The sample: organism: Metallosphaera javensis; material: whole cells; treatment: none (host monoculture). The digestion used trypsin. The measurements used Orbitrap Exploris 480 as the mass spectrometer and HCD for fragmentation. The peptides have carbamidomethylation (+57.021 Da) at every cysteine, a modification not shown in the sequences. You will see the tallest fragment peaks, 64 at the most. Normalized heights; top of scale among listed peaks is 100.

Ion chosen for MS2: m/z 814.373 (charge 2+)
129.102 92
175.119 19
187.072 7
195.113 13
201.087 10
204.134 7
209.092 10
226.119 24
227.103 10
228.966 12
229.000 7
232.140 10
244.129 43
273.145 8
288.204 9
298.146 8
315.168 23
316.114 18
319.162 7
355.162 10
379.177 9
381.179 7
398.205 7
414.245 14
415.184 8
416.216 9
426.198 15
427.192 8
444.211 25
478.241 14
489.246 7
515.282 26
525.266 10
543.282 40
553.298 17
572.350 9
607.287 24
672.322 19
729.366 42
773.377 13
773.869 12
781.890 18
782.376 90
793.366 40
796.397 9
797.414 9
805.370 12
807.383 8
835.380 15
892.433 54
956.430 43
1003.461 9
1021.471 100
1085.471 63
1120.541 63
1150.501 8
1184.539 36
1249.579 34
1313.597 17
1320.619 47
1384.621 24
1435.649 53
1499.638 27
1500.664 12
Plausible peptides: {"KDAEVEYWEVM(+15.99)GR": "99%"}
Modifications: oxidation on M11
Molecular formula: C71H106N18O24S
Calculated monoisotopic mass: 1626.7348 Da
Matched intensity: 79%
Bond coverage: 12 of 12
Neutral mass: 1626.731 Da
Residues the ladder does not order: none
Fragment annotation: {"y1": 175.119, "internal DA": 187.072, "internal AE": 201.087, "b2-H2O": 226.119, "b2-NH3": 227.103, "y2": 232.140, "b2": 244.129, "b3-NH3": 298.146, "b3": 315.168, "internal DAE": 316.114, "y3": 379.177, "y4-CH4SO": 414.245, "internal DAEV": 415.184, "a4": 416.216, "b4-H2O": 426.198, "b4": 444.211, "y4": 478.241, "a5": 515.282, "b5-H2O": 525.266, "b5": 543.282, "y5": 607.287, "b6": 672.322, "y6-CH4SO": 729.366, "precursor-CH4SO²⁺": 782.376, "y6": 793.366, "precursor-H2O²⁺": 805.370, "a7": 807.383, "b7": 835.380, "y7-CH4SO": 892.433, "y7": 956.430, "b8-H2O": 1003.461, "b8": 1021.471, "y8": 1085.471, "y9-CH4SO": 1120.541, "b9": 1150.501, "y9": 1184.539, "b10": 1249.579, "y10": 1313.597, "y11-CH4SO": 1320.619, "y11": 1384.621, "y12-CH4SO": 1435.649, "y12": 1499.638}